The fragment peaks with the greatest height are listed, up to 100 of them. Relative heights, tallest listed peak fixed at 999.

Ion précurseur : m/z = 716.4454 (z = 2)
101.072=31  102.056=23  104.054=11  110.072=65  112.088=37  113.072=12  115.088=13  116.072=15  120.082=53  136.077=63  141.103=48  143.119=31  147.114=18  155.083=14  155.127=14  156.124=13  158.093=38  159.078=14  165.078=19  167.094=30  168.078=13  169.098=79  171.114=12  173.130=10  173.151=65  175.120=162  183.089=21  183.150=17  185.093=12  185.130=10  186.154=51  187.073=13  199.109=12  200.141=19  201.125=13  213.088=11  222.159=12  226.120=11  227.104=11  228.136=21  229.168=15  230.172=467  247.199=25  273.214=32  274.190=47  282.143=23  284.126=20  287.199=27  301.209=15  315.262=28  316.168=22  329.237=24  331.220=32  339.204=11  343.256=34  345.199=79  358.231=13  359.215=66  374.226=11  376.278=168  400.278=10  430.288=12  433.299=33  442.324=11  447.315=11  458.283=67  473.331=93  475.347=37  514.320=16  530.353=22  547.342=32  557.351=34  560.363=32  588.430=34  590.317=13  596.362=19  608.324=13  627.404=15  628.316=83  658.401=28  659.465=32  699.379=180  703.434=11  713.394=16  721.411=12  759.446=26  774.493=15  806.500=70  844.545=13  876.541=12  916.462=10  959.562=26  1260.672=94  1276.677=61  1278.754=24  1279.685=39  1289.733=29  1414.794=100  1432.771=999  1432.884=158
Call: (tmt)-EVVTTLSPK(tmt) (90%)
Elemental formula: C59[13C]8H116N12[15N]2O19; Precursor error: +0.9 ppm; Bonds covered: 8 of 8; From protein: YncE family protein (H16_B1303, Q0K1N1); Location: 424-432
What each peak is: 376.28: y1; 473.33: y2; 560.36: y3; 774.49: y5; 359.22: b1; 458.28: b2; 557.35: b3; 658.40: b4; 759.45: b5; 959.56: b7; 331.22: a1; 430.29: a2; 102.06: imm. E; 230.17: intact tag

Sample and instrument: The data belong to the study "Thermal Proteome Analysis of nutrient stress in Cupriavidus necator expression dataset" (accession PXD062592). The sample comes from Cupriavidus necator H16. The proteins were cleaved with trypsin. For these measurements the instrument was Q Exactive. The software merged each recognised isotope cluster into one peak at charge 1.